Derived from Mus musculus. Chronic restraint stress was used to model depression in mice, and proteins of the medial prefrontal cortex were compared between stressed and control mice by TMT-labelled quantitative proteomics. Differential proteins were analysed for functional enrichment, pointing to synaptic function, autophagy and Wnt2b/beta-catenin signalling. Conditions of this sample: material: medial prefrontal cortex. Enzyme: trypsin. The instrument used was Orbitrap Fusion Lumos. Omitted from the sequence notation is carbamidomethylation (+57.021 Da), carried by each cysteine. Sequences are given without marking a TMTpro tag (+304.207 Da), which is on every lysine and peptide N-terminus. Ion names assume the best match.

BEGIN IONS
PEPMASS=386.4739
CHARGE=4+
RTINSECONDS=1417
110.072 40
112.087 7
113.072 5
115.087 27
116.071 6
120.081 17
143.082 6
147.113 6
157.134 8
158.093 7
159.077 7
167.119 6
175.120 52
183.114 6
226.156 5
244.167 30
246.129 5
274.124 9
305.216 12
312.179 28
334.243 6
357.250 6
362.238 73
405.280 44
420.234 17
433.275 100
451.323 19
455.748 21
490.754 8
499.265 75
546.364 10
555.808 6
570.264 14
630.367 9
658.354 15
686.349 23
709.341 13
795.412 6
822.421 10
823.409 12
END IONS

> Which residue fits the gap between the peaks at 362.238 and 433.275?
A difference of 71.037 is observed; it matches alanine (A), residue mass 71.037.

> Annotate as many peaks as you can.
ion	m/z
H immonium	110.07
R-17 immonium	112.09
y1-17	158.09
int. SA	159.08
y1	175.12
cleaved tag	305.22
y2	312.18
a1	334.24
b1	362.24
a2	405.28
y6^2	420.23
b2	433.28
y7^2	455.75
y8-17^2	490.75
y8^2	499.27
b3	546.36
y9^2	555.81
y4	570.26
y5-17	709.34
y6-17	822.42

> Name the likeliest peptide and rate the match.
GALSALREEHR (99%)